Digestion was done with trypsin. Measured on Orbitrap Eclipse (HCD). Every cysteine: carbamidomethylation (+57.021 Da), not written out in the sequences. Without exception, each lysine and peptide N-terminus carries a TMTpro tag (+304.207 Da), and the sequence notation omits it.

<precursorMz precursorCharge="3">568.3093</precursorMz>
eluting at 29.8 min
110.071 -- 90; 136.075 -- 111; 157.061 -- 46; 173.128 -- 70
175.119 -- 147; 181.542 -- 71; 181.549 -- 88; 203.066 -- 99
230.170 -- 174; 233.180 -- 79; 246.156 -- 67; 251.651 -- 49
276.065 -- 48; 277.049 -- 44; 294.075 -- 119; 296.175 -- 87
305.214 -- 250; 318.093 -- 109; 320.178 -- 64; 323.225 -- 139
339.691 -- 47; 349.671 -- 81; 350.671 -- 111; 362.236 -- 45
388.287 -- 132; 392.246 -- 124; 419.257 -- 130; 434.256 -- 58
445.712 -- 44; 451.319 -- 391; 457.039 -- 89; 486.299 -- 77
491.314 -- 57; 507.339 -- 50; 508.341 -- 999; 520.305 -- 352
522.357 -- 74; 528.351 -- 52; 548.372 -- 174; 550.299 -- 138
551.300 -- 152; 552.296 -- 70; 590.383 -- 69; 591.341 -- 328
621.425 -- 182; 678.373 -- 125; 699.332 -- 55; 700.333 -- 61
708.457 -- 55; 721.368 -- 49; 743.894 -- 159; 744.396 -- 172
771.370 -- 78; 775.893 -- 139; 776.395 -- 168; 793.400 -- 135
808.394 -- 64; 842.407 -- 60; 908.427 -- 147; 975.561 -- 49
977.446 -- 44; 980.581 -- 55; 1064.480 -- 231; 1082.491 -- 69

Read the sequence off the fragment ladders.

Precursor m/z = 568.3093, charge = 3+, neutral mass = 1701.906 Da.

y ions read from the C-terminal end; the starting point is water plus a proton (19.018):
y1 451.319: +432.301 = K(+304.21)
y2 508.341: +57.022 = G
y3 621.425: +113.084 = L/I
y4 708.457: +87.032 = S
Going from the last y ion to the whole peptide (MH+): 994.46 = a stretch that the mass alone does not identify

Take a proton (1.007) as the start and read the b series from the N-terminus:
b1 392.246: +391.239 = S with the terminal +304.21
b2 520.305: +128.059 = Q
b3 591.341: +71.036 = A
b4 678.373: +87.032 = S
b5 793.400: +115.027 = D
b6 908.427: +115.027 = D
b8 1082.491: +174.064 = tentatively S + S
Going from the last b ion to the whole peptide (MH+ minus water): 602.41 = a stretch that the mass alone does not identify

Between the cleavages of b 908.427 and y 708.457, by the precursor mass: 87.04 = S

The matched sequence, SQASDDSSLGK, has a theoretical mass of 1701.903 Da. The steps do not tell L from I, so the letters chosen there are not shown by the ladders.

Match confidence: very strong, 99%
Fragment assignments:
  508.341 y2
  451.319 y1
  520.305 b2
  591.341 b3
  305.214 cleaved tag
  1064.480 b8-H2O
  621.425 y3
  908.427 b6
  793.400 b5
  678.373 b4
  392.246 b1
  318.093 internal-SDD
  203.066 internal-SD
  1082.491 b8
  491.314 y2-NH3
  708.457 y4
  977.446 b7-H2O